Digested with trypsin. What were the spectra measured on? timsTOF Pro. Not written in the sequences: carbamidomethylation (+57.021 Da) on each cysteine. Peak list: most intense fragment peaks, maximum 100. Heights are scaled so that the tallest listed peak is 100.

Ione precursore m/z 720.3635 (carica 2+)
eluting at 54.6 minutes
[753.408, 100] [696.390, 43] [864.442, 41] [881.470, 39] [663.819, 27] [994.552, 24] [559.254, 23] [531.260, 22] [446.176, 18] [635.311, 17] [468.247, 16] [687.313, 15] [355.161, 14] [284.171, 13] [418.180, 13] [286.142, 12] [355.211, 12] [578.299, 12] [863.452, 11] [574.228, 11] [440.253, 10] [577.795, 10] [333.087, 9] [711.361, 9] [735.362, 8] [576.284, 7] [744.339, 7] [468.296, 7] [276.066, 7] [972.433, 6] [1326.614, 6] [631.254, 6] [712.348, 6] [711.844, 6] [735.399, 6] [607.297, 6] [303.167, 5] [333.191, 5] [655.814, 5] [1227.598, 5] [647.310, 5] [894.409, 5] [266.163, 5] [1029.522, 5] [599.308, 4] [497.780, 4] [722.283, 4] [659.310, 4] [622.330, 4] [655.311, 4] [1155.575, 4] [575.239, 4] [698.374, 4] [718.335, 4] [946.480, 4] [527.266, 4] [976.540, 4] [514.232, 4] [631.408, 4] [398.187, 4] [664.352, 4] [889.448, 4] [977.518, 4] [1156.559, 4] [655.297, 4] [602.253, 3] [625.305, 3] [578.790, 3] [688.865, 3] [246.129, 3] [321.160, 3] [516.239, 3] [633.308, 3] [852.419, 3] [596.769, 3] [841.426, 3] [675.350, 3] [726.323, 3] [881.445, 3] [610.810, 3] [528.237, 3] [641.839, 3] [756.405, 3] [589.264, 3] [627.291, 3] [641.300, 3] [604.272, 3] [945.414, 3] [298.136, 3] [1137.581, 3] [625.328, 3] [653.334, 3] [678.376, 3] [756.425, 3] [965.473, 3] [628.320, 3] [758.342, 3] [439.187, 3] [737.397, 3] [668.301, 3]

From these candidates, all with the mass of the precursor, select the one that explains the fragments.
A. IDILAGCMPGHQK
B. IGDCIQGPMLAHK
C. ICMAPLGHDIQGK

B: IGDCIQGPMLAHK. Matching the b and y ions to the spectrum gives 3 for A, 20 for B and 3 for C.

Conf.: 99%
Identified fragments:
ion	m/z
y2-H2O	266.163
internal DC	276.066
y2	284.171
b3	286.142
internal GDC	333.087
y3	355.211
a4	418.180
b4	446.176
y4	468.296
y9 2+	497.780
a5	531.260
b5	559.254
y10 2+	577.795
y10 2+ isotope	578.299
y11 2+	635.311
b12 2+	647.310
y12-NH3 2+	655.311
y12-NH3 2+ isotope	655.814
y12 2+	663.819
b6	687.313
y6	696.390
prec-H2O 2+	711.361
prec-NH3 2+	711.844
prec-NH3 2+ isotope	712.348
b7-H2O	726.323
b7	744.339
y7	753.408
y8-NH3	864.442
y8	881.470
b9	972.433
y9-NH3	977.518
y9	994.552
b11	1156.559
y12	1326.614